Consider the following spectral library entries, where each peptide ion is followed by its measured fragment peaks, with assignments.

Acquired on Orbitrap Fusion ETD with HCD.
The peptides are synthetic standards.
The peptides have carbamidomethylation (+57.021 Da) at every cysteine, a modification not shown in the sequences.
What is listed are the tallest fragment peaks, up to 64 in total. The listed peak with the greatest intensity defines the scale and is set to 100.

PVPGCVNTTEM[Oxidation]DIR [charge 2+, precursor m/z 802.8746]
129.102	2	?
169.134	13	a2
175.119	4	y1
178.210	5	?
197.128	7	b2
215.139	1	?
244.166	3	?
287.118	1	?
288.203	16	y2
315.112	7	int PGC
323.172	3	?
386.185	1	?
414.181	5	int VPGC
434.243	1	?
509.272	6	?
550.271	1	y4
577.228	5	?
630.292	1	?
664.310	2	?
672.813	23	y12-CH4SO++
672.935	1	?
679.313	3	y5
687.294	1	?
695.809	4	y12-H2O++
696.307	5	y12-NH3++
704.814	100	y12++
704.960	1	?
724.364	1	b7
754.349	5	y13++
770.873	1	parent-CH4SO++
780.349	6	y6
784.370	1	?
785.356	1	?
793.368	4	?
793.856	3	parent-H2O++
794.368	4	parent-NH3++
881.407	5	y7
916.378	1	?
925.380	1	?
931.451	4	y8-CH4SO
995.446	11	y8
1030.516	1	y9-CH4SO
1057.432	3	?
1067.562	3	?
1082.474	1	?
1094.531	8	y9
1095.562	11	?
1096.551	4	?
1121.423	6	?
1254.535	2	y10
1311.557	4	y11
1344.615	6	y12-CH4SO
1408.615	13	y12
Est. probability: 0.99

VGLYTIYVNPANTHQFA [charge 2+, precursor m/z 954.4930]
110.071	4	immonium H
129.102	4	a2
136.075	29	immonium Y
147.113	4	?
148.889	3	?
157.096	5	b2
158.008	4	?
171.111	4	int GL
175.119	6	?
178.210	36	?
215.138	6	int TI
270.181	36	b3
272.173	6	?
283.518	4	?
334.176	5	int GLY
353.218	18	?
360.192	9	int LYT-H2O
378.202	6	int LYT
405.248	16	a4
417.212	25	?
433.241	5	b4
435.225	6	int GLYT
466.302	16	?
471.252	9	?
502.245	25	y4
506.294	7	a5
516.282	43	b5-H2O
521.239	7	?
530.299	10	?
534.294	9	b5
584.344	7	?
603.291	7	y5
619.377	5	a6
629.362	24	b6-H2O
647.375	7	b6
649.305	16	int PANTHQ
673.955	5	?
717.324	18	y6
763.344	7	?
788.361	6	y7
792.424	8	b7-H2O
796.382	11	?
810.444	6	b7
862.417	8	?
875.424	8	?
885.421	100	y8
889.443	8	?
897.444	6	?
926.992	6	?
936.452	18	?
945.478	24	parent-H2O++
982.445	9	y9-NH3
999.465	72	y9
1025.493	22	?
1040.500	10	?
1098.539	52	y10
1163.592	6	?
1244.549	7	y11-NH3
1261.591	88	y11
1289.649	7	?
1374.686	29	y12
1475.745	32	y13
Est. probability: 0.90